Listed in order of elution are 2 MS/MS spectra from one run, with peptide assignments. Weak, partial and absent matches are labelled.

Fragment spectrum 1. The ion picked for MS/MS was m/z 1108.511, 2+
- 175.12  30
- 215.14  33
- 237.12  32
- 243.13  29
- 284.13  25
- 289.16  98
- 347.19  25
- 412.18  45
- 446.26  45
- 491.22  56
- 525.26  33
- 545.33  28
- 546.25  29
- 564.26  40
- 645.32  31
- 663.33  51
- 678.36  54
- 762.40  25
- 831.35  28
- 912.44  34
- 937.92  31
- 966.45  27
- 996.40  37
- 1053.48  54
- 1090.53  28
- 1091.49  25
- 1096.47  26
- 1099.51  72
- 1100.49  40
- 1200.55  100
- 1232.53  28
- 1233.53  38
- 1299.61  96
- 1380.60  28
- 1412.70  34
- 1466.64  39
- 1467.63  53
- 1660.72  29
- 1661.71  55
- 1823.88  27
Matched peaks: nothing assigned
Proposed peptide: unassigned

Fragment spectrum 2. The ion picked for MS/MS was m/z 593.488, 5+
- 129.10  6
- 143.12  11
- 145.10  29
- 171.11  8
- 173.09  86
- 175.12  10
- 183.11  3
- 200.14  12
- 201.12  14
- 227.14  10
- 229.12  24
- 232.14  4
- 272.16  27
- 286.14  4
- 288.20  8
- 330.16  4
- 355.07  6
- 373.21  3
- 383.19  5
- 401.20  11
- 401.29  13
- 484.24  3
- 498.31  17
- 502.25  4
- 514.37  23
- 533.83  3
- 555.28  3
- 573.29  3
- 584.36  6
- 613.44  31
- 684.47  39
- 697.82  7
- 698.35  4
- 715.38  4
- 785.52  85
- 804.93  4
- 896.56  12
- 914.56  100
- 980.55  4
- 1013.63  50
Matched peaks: nothing assigned
Proposed peptide: no peptide assigned

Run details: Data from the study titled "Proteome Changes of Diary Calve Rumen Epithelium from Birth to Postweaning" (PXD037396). Derived from Bos taurus. Experimental condition: strain: Holstein; material: rumen epithelium. Protein digestion was performed with trypsin. Tandem mass spectra were obtained on Q Exactive HF by means of HCD fragmentation.